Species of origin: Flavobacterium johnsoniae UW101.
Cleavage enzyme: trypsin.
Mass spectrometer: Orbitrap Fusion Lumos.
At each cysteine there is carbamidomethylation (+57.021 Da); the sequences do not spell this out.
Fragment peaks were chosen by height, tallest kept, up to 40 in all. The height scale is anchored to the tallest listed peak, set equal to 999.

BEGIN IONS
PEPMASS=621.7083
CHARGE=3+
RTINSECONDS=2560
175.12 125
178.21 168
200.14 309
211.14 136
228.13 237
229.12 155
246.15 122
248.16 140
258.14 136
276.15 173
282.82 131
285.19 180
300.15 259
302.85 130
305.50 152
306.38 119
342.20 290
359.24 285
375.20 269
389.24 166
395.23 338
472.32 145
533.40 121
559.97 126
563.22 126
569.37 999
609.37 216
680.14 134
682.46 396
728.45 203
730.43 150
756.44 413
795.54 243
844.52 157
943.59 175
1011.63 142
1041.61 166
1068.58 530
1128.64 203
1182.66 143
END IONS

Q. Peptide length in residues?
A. Its length is 16 residues.

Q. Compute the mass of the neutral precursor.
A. First m/z − 1.00728, then × 3: 1862.103 Da.

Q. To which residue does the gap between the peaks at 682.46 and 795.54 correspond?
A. Gap of 113.08 observed, consistent with residue mass 113.08 for leucine or isoleucine (L/I).

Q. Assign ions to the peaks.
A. {"175.12": "y1", "246.15": "y2", "359.24": "y3", "472.32": "y4", "569.37": "y5", "285.19": "y5++", "682.46": "y6", "795.54": "y7", "609.37": "b5", "756.44": "b6", "1068.58": "b9", "728.45": "a6", "211.14": "internal-LP"}

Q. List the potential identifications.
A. IRPEIFPSQILPLLAR
P(correct): 99%

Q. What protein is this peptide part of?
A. SprT-like domain-containing protein (Fjoh_0451, A5FMT6), residues 102 to 117.

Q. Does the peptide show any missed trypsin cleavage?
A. Missed cleavages: none.

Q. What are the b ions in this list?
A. b5, b6 and b9.

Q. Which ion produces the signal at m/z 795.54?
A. The identity of the m/z 795.54 peak is y7: the last 7 residues (ILPLLAR), charge 1+.